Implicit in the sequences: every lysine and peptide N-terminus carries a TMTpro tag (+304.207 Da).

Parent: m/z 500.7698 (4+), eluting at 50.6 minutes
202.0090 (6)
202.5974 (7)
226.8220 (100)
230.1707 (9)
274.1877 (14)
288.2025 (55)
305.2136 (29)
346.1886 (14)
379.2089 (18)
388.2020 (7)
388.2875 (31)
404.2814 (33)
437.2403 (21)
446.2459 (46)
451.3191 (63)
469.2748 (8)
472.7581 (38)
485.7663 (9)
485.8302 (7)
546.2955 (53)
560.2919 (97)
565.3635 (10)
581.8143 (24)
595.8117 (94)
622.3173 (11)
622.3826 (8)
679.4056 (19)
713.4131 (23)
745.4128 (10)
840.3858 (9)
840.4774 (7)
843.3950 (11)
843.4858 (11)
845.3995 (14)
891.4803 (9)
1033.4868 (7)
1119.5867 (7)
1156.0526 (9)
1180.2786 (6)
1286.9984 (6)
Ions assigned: 305.2136 [intact tag]; 346.1886 [b3^2]; 437.2403 [b5-H2O^2]; 446.2459 [b5^2]; 451.3191 [y1]; 485.7663 [b6-H2O^2]; 560.2919 [b7^2]; 565.3635 [y2]; 595.8117 [b8^2]; 622.3826 [y3]; 679.4056 [y4]; 891.4803 [b5]; 1119.5867 [b7]
Shortlist:
- RDDVTPMAMGGNK, near certain
PTMs: only the fixed ones
Calculated mass: 1999.0476 Da
Matched intensity: 45%
Bond coverage: 8 of 12
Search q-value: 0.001

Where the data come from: Digestion: trypsin. Measured on Orbitrap Fusion Lumos.